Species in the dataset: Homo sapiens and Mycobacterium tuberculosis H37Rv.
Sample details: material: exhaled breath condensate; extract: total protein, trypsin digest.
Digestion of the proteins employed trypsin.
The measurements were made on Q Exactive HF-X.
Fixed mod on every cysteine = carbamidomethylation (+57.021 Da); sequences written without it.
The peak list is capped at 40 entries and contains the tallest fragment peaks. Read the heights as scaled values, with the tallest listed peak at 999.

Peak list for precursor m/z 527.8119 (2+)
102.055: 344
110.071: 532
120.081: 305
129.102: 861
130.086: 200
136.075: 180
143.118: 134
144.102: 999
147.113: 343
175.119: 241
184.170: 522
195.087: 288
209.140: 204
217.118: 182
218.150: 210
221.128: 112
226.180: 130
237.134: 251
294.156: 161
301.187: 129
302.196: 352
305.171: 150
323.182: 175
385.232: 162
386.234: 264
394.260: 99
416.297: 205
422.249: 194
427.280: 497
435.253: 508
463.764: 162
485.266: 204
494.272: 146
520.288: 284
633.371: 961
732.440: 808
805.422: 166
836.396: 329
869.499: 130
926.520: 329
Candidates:
- KGHVLFRPT [0.99]
PTMs: none; Monoisotopic mass: 1053.6083 Da; Precursor error: +0.9 ppm; Cleavages seen: 6 of 8; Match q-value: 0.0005; From protein: Inter-alpha-trypsin inhibitor heavy chain H1 (ITIH1, P19827); Protein positions: 229-237; Species: Homo sapiens; Measured neutral mass: 1053.609 Da
Assignments:
217.118	y2
520.288	y4
633.371	y5
732.440	y6
869.499	y7
435.253	y7(2+)
926.520	y8
463.764	y8(2+)
323.182	b3
422.249	b4
102.055	y1-H2O
305.171	b3-H2O
195.087	GH internal
209.140	HV-CO internal
237.134	HV internal
294.156	GHV internal
110.071	imm. H
120.081	imm. F